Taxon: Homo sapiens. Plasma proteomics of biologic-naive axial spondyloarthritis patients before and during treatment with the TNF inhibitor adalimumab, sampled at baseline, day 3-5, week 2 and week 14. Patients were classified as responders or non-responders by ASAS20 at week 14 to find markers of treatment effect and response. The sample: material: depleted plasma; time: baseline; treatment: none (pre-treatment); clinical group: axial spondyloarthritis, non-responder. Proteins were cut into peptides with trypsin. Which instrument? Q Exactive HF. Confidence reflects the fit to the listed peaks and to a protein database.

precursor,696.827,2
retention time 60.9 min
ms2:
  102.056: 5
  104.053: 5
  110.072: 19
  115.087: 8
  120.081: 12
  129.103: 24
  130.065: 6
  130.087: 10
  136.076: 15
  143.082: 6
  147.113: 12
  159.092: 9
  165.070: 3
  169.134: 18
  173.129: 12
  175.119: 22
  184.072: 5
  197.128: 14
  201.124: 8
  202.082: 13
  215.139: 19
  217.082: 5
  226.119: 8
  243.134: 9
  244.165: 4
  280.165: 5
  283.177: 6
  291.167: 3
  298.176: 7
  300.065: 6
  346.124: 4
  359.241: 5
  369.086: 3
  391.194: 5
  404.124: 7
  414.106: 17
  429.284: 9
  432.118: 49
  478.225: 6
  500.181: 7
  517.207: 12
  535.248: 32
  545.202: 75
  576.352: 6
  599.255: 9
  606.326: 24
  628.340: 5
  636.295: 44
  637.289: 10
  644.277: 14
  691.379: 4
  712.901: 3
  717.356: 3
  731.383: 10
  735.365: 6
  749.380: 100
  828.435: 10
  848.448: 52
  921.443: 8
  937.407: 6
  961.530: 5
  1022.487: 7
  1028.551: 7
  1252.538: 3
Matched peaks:
175.12: y1 +R
391.19: y3 +SE
478.23: y4 +S
535.25: y5 +G
636.30: y6 +T
749.38: y7 +L
848.45: y8 +V
961.53: y9 +L
432.12: b4
545.20: b5 +L
644.28: b6 +V
300.07: b3-H2O
414.11: b4-H2O
404.12: a4
517.21: a5
184.07: internal SN-H2O
197.13: internal LT-H2O
202.08: internal SN
215.14: internal LT
217.08: internal SE
102.06: imm E
Candidate sequences: {"C(pyrocam)SSNLVLTGSSER": 0.70}
Precursor neutral mass: 1391.639 Da